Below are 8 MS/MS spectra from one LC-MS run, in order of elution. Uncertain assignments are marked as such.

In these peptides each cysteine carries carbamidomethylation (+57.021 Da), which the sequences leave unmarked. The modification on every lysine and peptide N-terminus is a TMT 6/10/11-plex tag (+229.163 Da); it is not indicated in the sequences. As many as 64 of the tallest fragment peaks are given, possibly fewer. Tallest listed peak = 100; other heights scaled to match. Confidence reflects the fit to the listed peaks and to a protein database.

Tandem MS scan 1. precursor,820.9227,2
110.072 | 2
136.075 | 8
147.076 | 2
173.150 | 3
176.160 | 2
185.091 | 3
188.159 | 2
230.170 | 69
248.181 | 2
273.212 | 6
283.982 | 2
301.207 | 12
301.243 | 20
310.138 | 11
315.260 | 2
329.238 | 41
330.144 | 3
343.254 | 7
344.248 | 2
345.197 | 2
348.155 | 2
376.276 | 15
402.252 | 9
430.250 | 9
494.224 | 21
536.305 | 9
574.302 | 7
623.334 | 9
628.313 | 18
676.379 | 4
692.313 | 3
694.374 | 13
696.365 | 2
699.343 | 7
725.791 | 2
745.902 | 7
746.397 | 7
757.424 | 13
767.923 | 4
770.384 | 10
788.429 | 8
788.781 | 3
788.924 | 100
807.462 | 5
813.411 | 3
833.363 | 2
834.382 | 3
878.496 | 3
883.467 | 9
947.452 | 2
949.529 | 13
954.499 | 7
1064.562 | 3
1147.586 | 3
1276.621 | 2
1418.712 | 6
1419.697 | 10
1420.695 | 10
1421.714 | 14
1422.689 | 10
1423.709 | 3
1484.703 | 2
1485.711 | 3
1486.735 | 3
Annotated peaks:
y1: 376.276
y2: 536.305
y3: 623.334
y4: 694.374
y5: 807.462
y6: 878.496
y7: 949.529
y8: 1064.562
b1: 301.207
b2: 430.250
b4: 692.313
b6: 834.382
b4-CH4SO: 628.313
b6-CH4SO: 770.384
b7-CH4SO: 883.467
a1: 273.212
a2: 402.252
precursor-CH4SO(2+): 788.924
tag ion: 230.170
What it could be:
* AEM(ox)DAAIASCK: firm
Mods: oxidation on M3 | Calculated monoisotopic mass: 1639.8315 Da | Share of listed intensity explained: 53%

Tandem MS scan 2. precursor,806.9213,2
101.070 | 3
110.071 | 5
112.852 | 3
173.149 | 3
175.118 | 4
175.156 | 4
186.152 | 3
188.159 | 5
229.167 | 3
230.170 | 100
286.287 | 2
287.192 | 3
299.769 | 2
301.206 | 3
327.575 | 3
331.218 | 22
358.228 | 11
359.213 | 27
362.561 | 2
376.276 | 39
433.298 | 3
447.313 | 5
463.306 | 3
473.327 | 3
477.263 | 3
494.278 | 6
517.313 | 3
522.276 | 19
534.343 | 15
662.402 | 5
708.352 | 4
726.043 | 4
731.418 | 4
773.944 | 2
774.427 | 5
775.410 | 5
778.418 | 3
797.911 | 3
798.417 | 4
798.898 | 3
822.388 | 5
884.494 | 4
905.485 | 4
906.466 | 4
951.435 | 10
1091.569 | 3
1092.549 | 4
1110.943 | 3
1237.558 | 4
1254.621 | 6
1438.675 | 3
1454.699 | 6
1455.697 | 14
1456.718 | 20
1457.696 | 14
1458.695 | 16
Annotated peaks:
y1: 376.276
y2: 447.313
y3: 534.343
y4: 662.402
y6: 905.485
y7: 1091.569
y8: 1254.621
b1: 359.213
b2: 522.276
b3: 708.352
b4: 822.388
b5: 951.435
b8: 1237.558
y3-NH3: 517.313
y5-NH3: 774.427
a1: 331.218
a2: 494.278
precursor-H2O(2+): 797.911
precursor-NH3(2+): 798.417
imm Q: 101.070
tag ion: 230.170
What it could be:
* EYWNEQSAK: firm
Mods: only the fixed ones | Calculated monoisotopic mass: 1611.8299 Da | Share of listed intensity explained: 62%

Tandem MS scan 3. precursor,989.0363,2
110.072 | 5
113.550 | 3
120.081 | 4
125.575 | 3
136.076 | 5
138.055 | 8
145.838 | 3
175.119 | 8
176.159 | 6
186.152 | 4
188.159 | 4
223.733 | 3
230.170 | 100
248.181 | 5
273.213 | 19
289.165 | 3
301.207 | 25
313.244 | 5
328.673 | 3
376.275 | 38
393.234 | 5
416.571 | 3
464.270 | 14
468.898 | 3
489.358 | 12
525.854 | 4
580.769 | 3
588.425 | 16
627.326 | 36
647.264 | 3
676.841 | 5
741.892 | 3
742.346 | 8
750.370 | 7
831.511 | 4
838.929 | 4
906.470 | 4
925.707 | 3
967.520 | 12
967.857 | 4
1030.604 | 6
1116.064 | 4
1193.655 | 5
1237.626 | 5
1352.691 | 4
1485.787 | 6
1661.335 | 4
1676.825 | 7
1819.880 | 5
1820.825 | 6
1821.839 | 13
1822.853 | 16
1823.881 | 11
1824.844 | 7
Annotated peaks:
y1: 376.275
y2: 489.358
y3: 588.425
y5: 831.511
y7: 1030.604
y13(2+): 838.929
b1: 301.207
a1: 273.213
PGAEEY internal: 647.264
imm Y: 136.076
tag ion: 230.170
What it could be:
* APGAEEYAQQDVLK: good
Mods: only the fixed ones | Calculated monoisotopic mass: 1976.0621 Da | Share of listed intensity explained: 46%

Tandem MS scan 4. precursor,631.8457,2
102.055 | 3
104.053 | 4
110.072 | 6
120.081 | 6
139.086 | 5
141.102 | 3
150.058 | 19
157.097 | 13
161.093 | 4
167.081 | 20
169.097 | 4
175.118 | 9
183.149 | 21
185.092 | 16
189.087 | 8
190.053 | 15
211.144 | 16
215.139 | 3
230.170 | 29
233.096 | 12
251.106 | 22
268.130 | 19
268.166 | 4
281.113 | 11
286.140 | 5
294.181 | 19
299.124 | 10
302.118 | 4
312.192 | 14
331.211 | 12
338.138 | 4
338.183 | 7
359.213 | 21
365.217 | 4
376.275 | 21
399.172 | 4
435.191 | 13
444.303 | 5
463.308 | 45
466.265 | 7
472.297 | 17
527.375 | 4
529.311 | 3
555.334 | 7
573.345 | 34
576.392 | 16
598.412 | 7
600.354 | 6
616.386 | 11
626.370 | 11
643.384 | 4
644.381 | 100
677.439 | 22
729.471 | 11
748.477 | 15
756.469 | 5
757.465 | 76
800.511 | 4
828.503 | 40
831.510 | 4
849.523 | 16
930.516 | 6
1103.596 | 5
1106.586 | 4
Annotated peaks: nothing assigned
What it could be: unidentified

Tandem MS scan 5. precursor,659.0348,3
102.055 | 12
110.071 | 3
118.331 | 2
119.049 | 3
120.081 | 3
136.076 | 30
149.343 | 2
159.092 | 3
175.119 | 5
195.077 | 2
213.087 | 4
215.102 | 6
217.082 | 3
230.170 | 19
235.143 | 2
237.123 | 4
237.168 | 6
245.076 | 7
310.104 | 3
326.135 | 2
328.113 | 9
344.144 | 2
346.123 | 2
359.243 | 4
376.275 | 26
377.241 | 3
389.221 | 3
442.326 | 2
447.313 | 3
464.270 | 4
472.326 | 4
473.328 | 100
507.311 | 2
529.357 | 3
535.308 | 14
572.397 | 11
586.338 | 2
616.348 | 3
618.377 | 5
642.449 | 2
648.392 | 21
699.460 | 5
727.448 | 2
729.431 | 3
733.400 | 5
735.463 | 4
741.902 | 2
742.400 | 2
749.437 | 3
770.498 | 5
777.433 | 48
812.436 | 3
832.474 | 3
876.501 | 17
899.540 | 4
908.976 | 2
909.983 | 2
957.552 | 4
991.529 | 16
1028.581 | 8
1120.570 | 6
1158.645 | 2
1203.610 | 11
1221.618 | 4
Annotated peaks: nothing assigned
What it could be: unassigned
A peptide near this m/z would explain some peaks: LVSIGAEEIVDGNAK [z=3] - y1 376.275, b2 442.326, y2 447.313, b3 529.357, y4 618.377, b5 699.460, y5 733.400, b6 770.498, y6 832.474, b7 899.540, b8 1028.581

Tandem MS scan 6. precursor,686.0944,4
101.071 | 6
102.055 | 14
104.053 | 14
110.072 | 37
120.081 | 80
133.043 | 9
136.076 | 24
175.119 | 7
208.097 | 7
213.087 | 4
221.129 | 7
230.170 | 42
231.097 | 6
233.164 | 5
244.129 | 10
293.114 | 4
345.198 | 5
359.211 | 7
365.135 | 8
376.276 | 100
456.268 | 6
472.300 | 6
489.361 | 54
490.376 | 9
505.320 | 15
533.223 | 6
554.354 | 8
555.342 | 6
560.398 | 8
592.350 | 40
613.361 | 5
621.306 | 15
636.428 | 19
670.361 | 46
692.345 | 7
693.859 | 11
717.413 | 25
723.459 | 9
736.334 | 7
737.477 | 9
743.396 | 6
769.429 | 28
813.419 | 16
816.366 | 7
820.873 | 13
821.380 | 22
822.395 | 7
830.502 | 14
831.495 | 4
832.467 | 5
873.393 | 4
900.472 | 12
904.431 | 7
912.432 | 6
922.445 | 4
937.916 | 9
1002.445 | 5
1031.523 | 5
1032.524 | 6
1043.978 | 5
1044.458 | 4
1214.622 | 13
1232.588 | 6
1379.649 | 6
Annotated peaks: nothing assigned
What it could be: not identified

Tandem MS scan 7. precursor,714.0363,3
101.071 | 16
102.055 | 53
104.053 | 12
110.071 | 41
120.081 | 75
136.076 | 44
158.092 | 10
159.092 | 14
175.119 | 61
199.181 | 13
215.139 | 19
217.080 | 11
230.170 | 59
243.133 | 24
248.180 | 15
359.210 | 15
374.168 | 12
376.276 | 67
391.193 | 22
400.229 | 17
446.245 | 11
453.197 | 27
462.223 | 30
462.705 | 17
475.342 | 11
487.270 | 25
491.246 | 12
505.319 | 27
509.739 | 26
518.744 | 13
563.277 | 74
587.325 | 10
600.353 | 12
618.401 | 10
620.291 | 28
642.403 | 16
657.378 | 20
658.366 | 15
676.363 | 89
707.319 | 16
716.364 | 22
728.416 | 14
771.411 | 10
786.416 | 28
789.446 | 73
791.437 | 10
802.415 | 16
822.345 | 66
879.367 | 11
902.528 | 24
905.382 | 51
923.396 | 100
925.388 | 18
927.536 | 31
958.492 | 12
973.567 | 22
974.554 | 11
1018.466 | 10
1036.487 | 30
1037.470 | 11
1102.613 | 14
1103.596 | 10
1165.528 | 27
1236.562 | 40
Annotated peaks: nothing assigned
What it could be: not identified

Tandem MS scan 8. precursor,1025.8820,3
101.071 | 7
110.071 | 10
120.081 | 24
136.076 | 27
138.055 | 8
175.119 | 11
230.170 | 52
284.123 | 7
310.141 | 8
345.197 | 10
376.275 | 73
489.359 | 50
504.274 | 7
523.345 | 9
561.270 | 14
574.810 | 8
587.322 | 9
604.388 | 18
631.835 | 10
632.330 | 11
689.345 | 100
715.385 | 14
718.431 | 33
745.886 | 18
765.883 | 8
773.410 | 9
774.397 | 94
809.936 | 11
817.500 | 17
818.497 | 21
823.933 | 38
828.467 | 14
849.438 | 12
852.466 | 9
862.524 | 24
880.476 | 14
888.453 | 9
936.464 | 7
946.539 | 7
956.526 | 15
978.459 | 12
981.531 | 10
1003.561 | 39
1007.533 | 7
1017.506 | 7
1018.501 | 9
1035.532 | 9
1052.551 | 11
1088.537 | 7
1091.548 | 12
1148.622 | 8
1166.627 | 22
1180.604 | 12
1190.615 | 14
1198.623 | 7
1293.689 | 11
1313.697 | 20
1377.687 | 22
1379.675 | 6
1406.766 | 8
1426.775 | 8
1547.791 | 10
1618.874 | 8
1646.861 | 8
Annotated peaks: nothing assigned
What it could be: no peptide assigned

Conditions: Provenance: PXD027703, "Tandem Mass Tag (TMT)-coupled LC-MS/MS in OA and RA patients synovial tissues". Sample from Homo sapiens. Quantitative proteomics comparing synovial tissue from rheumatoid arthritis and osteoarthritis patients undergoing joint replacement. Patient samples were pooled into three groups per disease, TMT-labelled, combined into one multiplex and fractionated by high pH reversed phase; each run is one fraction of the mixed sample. The sample: run type: fraction series; material: synovial tissue; mixed groups: rheumatoid arthritis pools and osteoarthritis pools; extract: high pH reversed-phase peptide fraction. The digesting enzyme was trypsin. The peptide ions were fragmented by HCD; the mass spectrometer was Q Exactive.